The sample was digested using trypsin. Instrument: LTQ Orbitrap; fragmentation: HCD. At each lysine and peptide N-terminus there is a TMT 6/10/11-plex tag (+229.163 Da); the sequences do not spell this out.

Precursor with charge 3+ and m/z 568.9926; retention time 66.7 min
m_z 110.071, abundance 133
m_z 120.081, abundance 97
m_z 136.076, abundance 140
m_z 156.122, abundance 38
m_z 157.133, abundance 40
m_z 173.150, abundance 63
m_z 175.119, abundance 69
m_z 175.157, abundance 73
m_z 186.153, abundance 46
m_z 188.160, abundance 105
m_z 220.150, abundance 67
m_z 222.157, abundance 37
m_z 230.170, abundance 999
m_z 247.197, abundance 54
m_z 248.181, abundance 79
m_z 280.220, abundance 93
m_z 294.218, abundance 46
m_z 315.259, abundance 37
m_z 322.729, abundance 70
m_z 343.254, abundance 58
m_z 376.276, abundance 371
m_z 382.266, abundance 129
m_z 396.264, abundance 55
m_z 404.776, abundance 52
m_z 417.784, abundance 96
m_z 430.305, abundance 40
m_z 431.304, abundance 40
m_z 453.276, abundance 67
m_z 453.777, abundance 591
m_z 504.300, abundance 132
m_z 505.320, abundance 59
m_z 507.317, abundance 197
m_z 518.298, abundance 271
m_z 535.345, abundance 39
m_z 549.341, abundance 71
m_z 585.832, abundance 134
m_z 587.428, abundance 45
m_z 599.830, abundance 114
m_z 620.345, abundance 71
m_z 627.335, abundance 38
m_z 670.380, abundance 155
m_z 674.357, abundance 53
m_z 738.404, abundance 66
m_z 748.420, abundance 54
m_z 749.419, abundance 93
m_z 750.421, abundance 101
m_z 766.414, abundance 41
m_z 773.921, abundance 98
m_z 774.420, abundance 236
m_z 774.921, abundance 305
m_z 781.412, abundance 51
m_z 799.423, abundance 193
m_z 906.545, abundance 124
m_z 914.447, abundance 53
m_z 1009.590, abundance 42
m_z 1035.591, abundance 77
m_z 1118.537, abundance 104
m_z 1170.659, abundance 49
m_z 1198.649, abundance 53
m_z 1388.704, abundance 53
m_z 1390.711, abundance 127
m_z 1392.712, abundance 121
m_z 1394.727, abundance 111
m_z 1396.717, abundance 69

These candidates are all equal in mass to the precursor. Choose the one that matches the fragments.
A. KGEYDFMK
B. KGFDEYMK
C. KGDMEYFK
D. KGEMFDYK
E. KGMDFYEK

Candidate B: KGFDEYMK. Matches (b and y ions) = 8 for A, 16 for B, 5 for C, 5 for D and 6 for E.

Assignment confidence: 99%
Annotation: y1 (376.276), y2 (507.317), y3 (670.380), y4 (799.423), y5 (914.447), y7 (1118.537), b1 (587.428), b1++ (294.218), b2++ (322.729), b3++ (396.264), b4 (906.545), b4++ (453.777), b5 (1035.591), b5++ (518.298), b6 (1198.649), b6++ (599.830), y4-H2O (781.412), a6 (1170.659), imm F (120.081), imm Y (136.076), intact tag (230.170)